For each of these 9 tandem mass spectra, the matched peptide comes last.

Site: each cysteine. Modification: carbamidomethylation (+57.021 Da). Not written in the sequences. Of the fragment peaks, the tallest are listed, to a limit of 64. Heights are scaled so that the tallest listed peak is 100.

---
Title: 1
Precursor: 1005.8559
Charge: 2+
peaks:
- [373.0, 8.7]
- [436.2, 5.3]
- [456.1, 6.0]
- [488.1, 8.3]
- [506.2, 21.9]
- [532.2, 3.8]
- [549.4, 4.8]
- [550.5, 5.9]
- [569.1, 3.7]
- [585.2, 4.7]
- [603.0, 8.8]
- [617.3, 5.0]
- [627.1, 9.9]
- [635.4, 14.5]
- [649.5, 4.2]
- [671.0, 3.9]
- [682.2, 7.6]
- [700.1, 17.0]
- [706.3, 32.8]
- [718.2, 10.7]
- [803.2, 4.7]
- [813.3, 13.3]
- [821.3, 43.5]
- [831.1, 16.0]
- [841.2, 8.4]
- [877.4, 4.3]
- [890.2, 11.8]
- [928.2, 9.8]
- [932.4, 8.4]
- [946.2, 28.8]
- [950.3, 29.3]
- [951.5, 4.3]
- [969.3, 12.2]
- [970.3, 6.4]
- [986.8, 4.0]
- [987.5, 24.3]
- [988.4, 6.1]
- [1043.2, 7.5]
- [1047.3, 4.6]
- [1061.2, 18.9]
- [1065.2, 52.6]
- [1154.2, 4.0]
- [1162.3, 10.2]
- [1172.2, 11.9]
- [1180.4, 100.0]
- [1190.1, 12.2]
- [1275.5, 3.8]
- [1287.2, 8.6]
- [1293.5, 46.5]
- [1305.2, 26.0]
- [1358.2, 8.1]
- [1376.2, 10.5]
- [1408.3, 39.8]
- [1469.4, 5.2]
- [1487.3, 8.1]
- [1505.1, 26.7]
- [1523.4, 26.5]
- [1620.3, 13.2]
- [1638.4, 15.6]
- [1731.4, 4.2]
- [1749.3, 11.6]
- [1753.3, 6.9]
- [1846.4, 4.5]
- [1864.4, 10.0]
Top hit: AGEDDDDLDDEDAEDEDK
Assignment confidence: high, 99%
Precursor error: -0.4 ppm
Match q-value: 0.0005
Observed mass: 2009.697 Da
Identified fragments: 506.2 -> y4, 635.4 -> y5, 706.3 -> y6, 821.3 -> y7, 950.3 -> y8, 1065.2 -> y9, 1180.4 -> y10, 1293.5 -> y11, 1408.3 -> y12, 1523.4 -> y13, 1638.4 -> y14, 1753.3 -> y15, 877.4 -> y15^2+, 373.0 -> b4, 488.1 -> b5, 603.0 -> b6, 718.2 -> b7, 831.1 -> b8, 946.2 -> b9, 1061.2 -> b10, 1190.1 -> b11, 1305.2 -> b12, 1376.2 -> b13, 1505.1 -> b14, 1620.3 -> b15, 1749.3 -> b16, 1864.4 -> b17, 1047.3 -> y9-18, 1275.5 -> y11-18, 585.2 -> b6-18, 700.1 -> b7-18, 813.3 -> b8-18, 928.2 -> b9-18, 1043.2 -> b10-18, 1172.2 -> b11-18, 1287.2 -> b12-18, 1358.2 -> b13-18, 1487.3 -> b14-18, 1731.4 -> b16-18, 1846.4 -> b17-18, 1162.3 -> y10-18 or a11, 951.5 -> y8 13C

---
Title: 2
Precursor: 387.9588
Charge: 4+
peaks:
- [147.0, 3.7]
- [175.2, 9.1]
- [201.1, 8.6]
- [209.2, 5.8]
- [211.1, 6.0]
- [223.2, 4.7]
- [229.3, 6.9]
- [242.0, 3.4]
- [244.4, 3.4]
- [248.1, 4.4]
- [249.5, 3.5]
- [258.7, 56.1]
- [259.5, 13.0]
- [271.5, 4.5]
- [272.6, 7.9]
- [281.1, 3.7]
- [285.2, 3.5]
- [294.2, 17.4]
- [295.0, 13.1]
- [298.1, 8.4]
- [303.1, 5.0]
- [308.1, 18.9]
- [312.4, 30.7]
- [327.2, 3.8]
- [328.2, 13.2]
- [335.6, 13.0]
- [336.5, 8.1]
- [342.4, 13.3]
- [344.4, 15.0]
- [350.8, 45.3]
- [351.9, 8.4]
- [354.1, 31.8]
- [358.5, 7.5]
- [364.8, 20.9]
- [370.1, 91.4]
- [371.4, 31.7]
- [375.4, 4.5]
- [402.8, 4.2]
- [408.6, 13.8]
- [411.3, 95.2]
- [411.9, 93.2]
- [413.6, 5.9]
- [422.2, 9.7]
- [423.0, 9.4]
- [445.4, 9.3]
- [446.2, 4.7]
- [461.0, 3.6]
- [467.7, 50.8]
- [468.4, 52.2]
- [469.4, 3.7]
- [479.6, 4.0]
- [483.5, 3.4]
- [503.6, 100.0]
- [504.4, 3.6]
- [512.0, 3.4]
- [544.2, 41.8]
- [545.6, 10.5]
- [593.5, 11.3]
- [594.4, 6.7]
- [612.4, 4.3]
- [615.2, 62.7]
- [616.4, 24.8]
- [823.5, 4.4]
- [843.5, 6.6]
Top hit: CHFVAIDIFNGKK
Assignment confidence: high, 99%
Precursor error: +9.2 ppm
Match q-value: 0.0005
Observed mass: 1547.806 Da
Identified fragments: 147.0 -> y1, 593.5 -> y5, 354.1 -> y6^2+, 411.3 -> y7^2+, 467.7 -> y8^2+, 312.4 -> y8^3+, 503.6 -> y9^2+, 298.1 -> b2, 445.4 -> b3, 544.2 -> b4, 615.2 -> b5, 308.1 -> b5^2+, 364.8 -> b6^2+, 843.5 -> b7, 422.2 -> b7^2+, 616.4 -> b5 13C

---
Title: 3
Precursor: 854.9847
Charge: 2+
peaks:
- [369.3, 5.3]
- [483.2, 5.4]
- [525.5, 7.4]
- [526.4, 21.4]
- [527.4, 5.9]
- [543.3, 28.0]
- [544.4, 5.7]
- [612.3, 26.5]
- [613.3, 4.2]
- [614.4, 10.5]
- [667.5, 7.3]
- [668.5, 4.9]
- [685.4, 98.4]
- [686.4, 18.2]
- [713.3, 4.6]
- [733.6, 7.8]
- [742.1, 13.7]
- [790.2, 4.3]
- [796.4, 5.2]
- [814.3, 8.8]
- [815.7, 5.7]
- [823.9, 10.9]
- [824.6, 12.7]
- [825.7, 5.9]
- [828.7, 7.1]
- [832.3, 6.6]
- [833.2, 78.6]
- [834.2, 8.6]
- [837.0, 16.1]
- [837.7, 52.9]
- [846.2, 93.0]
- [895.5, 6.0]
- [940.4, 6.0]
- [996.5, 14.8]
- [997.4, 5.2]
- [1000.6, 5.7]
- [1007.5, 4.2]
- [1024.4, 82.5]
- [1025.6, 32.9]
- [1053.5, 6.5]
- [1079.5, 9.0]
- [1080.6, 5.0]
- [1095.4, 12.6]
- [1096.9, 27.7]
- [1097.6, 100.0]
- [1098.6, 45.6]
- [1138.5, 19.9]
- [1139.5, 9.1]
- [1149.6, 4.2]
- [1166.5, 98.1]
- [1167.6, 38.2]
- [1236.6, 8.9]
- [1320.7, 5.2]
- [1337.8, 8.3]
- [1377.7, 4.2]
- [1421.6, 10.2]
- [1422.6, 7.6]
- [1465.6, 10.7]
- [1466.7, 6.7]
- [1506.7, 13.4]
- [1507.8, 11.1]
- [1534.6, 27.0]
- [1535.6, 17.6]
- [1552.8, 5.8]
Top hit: IIGATRPWEAAPGTIR
Assignment confidence: high, 99%
Precursor error: +7.5 ppm
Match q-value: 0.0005
Observed mass: 1707.955 Da
Identified fragments: 543.3 -> y5, 614.4 -> y6, 685.4 -> y7, 814.3 -> y8, 1000.6 -> y9, 1097.6 -> y10, 713.3 -> y13^2+, 742.1 -> y14^2+, 612.3 -> b6, 895.5 -> b8, 1024.4 -> b9, 1095.4 -> b10, 1166.5 -> b11, 1320.7 -> b13, 1421.6 -> b14, 1534.6 -> b15, 526.4 -> y5-17, 796.4 -> y8-18, 1079.5 -> y10-18, 1236.6 -> y11-17, 1465.6 -> y14-17, 1007.5 -> b9-17, 1149.6 -> b11-17, 996.5 -> a9, 1138.5 -> a11, 846.2 -> prec-18^2+, 527.4 -> y5-17 13C, 544.4 -> y5 13C, 613.3 -> b6 13C, 686.4 -> y7 13C, 1025.6 -> b9 13C, 1098.6 -> y10 13C, 1167.6 -> b11 13C, 1422.6 -> b14 13C, 1466.7 -> y14-17 13C, 1535.6 -> b15 13C

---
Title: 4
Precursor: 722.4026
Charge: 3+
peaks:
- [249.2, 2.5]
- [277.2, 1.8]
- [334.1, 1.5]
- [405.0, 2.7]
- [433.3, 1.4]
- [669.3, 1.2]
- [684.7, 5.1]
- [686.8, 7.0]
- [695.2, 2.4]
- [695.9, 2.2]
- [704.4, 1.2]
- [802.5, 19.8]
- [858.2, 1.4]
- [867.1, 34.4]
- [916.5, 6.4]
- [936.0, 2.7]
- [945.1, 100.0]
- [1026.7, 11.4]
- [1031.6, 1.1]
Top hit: IYGVEPTESAILSGGRPGPHK
Assignment confidence: fairly high, 90%
Precursor error: +26.9 ppm
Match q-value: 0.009
Observed mass: 2164.186 Da
Identified fragments: 802.5 -> y16^2+, 867.1 -> y17^2+, 916.5 -> y18^2+, 945.1 -> y19^2+, 1026.7 -> y20^2+, 684.7 -> y20^3+, 277.2 -> b2, 334.1 -> b3, 433.3 -> b4, 936.0 -> y19-18^2+, 249.2 -> a2

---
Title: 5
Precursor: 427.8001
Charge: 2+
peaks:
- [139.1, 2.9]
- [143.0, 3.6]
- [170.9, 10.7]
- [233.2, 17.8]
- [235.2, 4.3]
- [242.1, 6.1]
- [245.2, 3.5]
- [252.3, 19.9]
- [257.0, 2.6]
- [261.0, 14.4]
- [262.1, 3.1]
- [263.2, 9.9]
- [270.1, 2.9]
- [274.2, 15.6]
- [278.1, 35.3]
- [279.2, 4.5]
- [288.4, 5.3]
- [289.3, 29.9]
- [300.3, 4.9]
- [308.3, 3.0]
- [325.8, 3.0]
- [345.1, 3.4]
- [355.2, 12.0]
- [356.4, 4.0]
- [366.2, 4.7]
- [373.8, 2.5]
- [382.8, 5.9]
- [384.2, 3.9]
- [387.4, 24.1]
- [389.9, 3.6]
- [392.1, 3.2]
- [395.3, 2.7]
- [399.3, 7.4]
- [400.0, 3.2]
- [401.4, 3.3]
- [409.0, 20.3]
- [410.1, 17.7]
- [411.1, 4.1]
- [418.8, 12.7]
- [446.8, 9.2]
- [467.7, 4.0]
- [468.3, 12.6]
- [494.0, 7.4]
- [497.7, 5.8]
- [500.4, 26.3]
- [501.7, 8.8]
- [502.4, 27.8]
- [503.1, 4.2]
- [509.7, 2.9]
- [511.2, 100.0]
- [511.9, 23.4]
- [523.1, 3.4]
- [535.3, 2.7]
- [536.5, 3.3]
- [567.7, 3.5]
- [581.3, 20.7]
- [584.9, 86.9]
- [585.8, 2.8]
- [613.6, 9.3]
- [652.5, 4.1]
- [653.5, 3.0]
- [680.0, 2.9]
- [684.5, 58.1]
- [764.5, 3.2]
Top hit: AVALLLVR
Assignment confidence: high, 99%
Precursor error: +12.5 ppm
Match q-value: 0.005
Observed mass: 853.586 Da
Identified fragments: 274.2 -> y2, 387.4 -> y3, 500.4 -> y4, 613.6 -> y5, 684.5 -> y6, 170.9 -> b2, 242.1 -> b3, 355.2 -> b4, 468.3 -> b5, 581.3 -> b6, 143.0 -> a2, 418.8 -> prec-18^2+

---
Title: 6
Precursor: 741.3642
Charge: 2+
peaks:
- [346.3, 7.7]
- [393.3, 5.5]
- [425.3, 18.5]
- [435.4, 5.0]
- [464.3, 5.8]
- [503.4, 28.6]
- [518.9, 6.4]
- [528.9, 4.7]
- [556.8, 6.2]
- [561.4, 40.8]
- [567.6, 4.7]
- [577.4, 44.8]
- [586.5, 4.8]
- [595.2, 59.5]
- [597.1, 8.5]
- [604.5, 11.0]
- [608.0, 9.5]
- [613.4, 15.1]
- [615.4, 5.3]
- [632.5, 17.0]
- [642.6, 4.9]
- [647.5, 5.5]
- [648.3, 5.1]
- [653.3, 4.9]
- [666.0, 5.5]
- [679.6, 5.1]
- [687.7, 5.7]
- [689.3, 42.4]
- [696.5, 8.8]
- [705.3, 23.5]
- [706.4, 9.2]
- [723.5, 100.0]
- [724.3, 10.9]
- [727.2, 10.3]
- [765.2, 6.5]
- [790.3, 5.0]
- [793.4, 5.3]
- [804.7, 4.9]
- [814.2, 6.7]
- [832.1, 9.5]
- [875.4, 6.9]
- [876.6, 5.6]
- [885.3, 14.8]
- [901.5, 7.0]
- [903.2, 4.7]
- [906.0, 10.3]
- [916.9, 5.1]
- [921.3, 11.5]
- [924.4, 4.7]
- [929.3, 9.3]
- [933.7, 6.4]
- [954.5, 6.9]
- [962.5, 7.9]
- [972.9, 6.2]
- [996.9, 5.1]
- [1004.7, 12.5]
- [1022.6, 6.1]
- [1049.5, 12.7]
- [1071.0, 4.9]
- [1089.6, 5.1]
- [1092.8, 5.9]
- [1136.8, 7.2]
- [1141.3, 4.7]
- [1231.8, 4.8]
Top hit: TMISSSWGAPAAFR
Assignment confidence: high, 99%
Precursor error: +0.4 ppm
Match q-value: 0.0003
Observed mass: 1480.714 Da
Identified fragments: 393.3 -> y3, 464.3 -> y4, 561.4 -> y5, 632.5 -> y6, 689.3 -> y7, 875.4 -> y8, 962.5 -> y9, 1049.5 -> y10, 346.3 -> b3, 793.4 -> b7, 921.3 -> b9, 1089.6 -> b11, 615.4 -> y6-17

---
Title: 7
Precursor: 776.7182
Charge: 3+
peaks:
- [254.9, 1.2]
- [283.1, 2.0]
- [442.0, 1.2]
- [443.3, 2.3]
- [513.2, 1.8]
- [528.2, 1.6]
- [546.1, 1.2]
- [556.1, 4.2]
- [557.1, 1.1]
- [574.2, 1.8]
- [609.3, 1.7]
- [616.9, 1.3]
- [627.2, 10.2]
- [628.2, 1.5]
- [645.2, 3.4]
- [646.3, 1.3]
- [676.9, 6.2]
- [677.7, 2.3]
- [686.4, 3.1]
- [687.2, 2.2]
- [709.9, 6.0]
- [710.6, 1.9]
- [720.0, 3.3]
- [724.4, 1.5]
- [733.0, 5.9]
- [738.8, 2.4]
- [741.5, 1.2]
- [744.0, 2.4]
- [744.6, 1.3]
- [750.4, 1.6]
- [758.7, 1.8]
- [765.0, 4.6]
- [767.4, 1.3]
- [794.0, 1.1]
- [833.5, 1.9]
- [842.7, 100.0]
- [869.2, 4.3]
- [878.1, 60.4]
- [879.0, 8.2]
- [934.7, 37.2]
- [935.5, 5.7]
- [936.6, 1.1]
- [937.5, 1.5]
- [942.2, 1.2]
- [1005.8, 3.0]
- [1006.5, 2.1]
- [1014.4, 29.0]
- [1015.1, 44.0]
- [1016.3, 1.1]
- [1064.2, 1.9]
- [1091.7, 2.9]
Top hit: GGSVCLAPTNPRDEYQHWIK
Assignment confidence: fairly high, 90%
Precursor error: +9.0 ppm
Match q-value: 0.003
Observed mass: 2327.133 Da
Identified fragments: 686.4 -> y10^2+, 842.7 -> y13^2+, 878.1 -> y14^2+, 934.7 -> y15^2+, 1014.4 -> y16^2+, 676.9 -> y16^3+, 709.9 -> y17^3+, 738.8 -> y18^3+, 645.2 -> b7, 1091.7 -> b19^2+, 443.3 -> b5-18, 627.2 -> b7-18, 628.2 -> b7-18 13C, 646.3 -> b7 13C

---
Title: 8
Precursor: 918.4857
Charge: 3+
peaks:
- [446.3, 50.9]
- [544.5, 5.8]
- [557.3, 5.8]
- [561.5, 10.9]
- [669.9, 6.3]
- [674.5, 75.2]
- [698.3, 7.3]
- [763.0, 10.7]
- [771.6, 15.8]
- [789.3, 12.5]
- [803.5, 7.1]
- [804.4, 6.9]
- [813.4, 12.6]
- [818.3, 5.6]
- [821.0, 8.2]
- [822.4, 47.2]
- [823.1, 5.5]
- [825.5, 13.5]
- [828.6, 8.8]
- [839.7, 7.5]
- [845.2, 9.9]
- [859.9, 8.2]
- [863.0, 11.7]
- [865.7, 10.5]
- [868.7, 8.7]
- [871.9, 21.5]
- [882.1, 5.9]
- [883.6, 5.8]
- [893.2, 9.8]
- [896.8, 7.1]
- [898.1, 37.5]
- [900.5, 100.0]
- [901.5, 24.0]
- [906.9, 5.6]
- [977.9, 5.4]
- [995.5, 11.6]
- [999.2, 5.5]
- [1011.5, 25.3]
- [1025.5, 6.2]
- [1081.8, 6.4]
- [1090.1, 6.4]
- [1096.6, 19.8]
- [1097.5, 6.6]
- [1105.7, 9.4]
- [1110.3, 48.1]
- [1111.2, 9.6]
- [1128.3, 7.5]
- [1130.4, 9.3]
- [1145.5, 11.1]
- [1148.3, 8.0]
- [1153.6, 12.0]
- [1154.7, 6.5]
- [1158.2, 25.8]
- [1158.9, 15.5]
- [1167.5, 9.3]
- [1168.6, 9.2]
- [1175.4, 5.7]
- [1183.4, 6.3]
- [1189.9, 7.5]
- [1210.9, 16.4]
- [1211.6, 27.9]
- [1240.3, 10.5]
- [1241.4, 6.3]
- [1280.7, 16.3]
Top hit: IAQMIIEVIVTPEVAEVEDLDATVR
Assignment confidence: fairly high, 90%
Precursor error: -7.8 ppm
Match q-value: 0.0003
Observed mass: 2752.435 Da
Identified fragments: 446.3 -> y4, 674.5 -> y6, 789.3 -> y7, 822.4 -> y15^2+, 871.9 -> y16^2+, 977.9 -> y18^2+, 557.3 -> b5, 1011.5 -> b9, 1211.6 -> b11, 900.5 -> y8-18, 763.0 -> y14-18^2+, 813.4 -> y15-18^2+, 863.0 -> y16-18^2+, 1090.1 -> y20-18^2+, 859.9 -> b16-18^2+, 901.5 -> y8-18 13C

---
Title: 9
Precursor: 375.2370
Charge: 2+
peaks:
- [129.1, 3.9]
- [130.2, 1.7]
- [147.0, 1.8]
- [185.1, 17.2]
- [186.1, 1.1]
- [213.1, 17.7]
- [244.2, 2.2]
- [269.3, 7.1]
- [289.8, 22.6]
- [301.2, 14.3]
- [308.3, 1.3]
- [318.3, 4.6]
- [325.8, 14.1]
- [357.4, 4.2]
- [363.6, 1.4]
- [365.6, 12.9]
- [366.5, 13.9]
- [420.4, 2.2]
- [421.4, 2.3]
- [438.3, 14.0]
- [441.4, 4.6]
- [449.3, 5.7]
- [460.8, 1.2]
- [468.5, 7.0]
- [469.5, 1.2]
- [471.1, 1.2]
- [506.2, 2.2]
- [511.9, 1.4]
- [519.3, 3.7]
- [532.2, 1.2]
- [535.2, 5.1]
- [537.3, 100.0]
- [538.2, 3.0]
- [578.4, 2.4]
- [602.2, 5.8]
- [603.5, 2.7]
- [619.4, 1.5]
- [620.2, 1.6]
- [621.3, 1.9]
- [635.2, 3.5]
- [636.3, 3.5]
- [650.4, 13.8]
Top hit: VLVHGPK
Assignment confidence: high, 99%
Precursor error: -0.1 ppm
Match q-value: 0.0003
Observed mass: 748.459 Da
Identified fragments: 244.2 -> y2, 301.2 -> y3, 438.3 -> y4, 537.3 -> y5, 269.3 -> y5^2+, 650.4 -> y6, 325.8 -> y6^2+, 213.1 -> b2, 449.3 -> b4, 506.2 -> b5, 603.5 -> b6, 129.1 -> y1-18, 519.3 -> y5-18, 185.1 -> a2, 366.5 -> prec-18^2+, 538.2 -> y5 13C

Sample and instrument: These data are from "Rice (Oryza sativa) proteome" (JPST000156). Source organism: Oryza sativa. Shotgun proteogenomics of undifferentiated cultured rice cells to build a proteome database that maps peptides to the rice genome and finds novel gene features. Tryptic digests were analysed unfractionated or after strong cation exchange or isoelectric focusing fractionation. Enzyme used for proteolysis: trypsin. Analysis was carried out on LTQ Orbitrap. MS2 resolution: low (0.5 m/z tolerance).